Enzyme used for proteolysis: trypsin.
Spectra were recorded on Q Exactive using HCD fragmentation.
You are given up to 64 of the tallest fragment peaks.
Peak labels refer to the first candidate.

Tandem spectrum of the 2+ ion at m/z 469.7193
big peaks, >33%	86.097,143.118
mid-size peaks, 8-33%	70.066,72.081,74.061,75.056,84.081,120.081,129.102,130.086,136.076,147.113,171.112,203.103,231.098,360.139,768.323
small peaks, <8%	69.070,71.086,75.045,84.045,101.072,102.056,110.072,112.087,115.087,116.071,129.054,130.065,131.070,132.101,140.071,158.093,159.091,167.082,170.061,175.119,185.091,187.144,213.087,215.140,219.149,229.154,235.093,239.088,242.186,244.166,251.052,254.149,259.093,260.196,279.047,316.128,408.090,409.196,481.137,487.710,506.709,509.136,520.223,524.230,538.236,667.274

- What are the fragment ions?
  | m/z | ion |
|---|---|
| 147.113 | y1 +K |
| 260.196 | y2 +L |
| 409.196 | y3 +C(+45.99) |
| 538.236 | y4 +E |
| 667.274 | y5 +E |
| 768.323 | y6 +T |
| 171.112 | b2 +GI |
| 129.102 | y1-H2O |
| 130.086 | y1-NH3 |
| 242.186 | y2-H2O |
| 520.223 | y4-H2O |
| 254.149 | b3-H2O |
| 143.118 | a2 |
| 244.166 | a3 |
| 187.144 | int. IT-CO |
| 203.103 | int. TE-CO |
| 213.087 | int. TE-H2O |
| 215.140 | int. IT |
| 231.098 | int. TE |
| 251.052 | int. EC(+45.99)-CO |
| 259.093 | int. EE |
| 279.047 | int. EC(+45.99) |
| 360.139 | int. TEE |
| 408.090 | int. EEC(+45.99) |
| 509.136 | int. TEEC(+45.99) |
| 74.061 | T immonium |
| 84.045 | E-H2O immonium |
| 84.081 | K-NH3 immonium |
| 86.097 | L/I immonium |
| 102.056 | E immonium |

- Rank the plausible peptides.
  #1 GITEEC(+45.99)LK	confident, 99%

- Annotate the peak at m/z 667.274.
  m/z 667.274 is labelled y5, which refers to the last 5 residues (EECLK), charge 1+.

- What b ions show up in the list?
  b2.

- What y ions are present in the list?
  y1, y2, y3, y4, y5 and y6.